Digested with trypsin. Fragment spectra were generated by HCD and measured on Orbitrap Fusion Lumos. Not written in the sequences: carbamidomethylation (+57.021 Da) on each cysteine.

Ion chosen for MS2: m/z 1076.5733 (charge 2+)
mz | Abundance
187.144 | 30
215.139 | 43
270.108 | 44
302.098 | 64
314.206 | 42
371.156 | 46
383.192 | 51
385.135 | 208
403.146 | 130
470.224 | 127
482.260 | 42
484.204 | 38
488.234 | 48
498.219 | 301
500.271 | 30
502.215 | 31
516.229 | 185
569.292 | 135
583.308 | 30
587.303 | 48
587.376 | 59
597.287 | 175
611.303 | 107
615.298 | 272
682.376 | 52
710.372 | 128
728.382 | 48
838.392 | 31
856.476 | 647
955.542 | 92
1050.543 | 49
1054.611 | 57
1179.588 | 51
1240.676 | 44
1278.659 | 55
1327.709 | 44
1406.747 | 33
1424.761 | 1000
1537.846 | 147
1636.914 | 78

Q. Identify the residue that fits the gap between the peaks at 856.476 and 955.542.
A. The peaks are 99.066 apart, matching valine (V) with residue mass 99.068.

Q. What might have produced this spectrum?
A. DGETIVIPSGEVVPGDLVEVK
How sure: 99%

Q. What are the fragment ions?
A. 187.144 -> int. TI-CO; 215.139 -> int. TI; 270.108 -> int. PGD; 302.098 -> b3; 314.206 -> int. TIV; 371.156 -> int. PSGE; 383.192 -> int. PGDL; 385.135 -> b4-H2O; 403.146 -> b4; 470.224 -> int. PSGEV; 482.260 -> int. PGDLV; 488.234 -> a5; 498.219 -> b5-H2O; 516.229 -> b5; 569.292 -> int. PSGEVV; 587.303 -> a6; 587.376 -> y5; 597.287 -> b6-H2O; 611.303 -> int. PGDLVE; 615.298 -> b6; 710.372 -> b7-H2O; 728.382 -> b7; 856.476 -> y8; 955.542 -> y9; 1054.611 -> y10; 1179.588 -> b12-H2O; 1240.676 -> y12; 1278.659 -> b13-H2O; 1327.709 -> y13; 1406.747 -> y14-H2O; 1424.761 -> y14; 1537.846 -> y15; 1636.914 -> y16